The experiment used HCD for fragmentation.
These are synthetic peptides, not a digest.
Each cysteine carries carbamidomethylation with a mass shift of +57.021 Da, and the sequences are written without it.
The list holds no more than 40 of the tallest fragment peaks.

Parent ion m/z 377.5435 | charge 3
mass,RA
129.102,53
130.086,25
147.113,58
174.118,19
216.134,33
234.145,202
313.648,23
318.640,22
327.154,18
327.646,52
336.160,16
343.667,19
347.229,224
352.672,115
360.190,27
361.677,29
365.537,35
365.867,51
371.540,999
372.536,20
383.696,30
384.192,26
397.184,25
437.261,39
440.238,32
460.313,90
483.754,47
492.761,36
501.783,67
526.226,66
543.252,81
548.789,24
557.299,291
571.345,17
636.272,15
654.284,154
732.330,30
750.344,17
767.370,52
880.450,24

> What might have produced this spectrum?
QEREQLISK
Confidence: 99%
Other candidates: n/a

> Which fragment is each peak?
p-H2O^3 371.54; y3 347.23; y2 234.15; b5-NH3 654.28; y4 460.31; b4 543.25; y8^2 501.78; b4-NH3 526.23; y1 147.11; y1-H2O 129.10; b6-NH3 767.37; b5-NH3^2 327.65; b8-H2O^2 483.75; y7^2 437.26; b8^2 492.76; y2-H2O 216.13; b7-H2O^2 440.24; b6-H2O^2 383.70; b6-NH3^2 384.19; b3-NH3 397.18; y1-NH3 130.09; b7-NH3 880.45; y3^2 174.12; b5-H2O^2 327.15; y5-NH3 571.35; b5^2 336.16

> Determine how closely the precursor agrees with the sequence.
Using the theoretical m/z of 377.5437, one obtains an error of -0.4 ppm.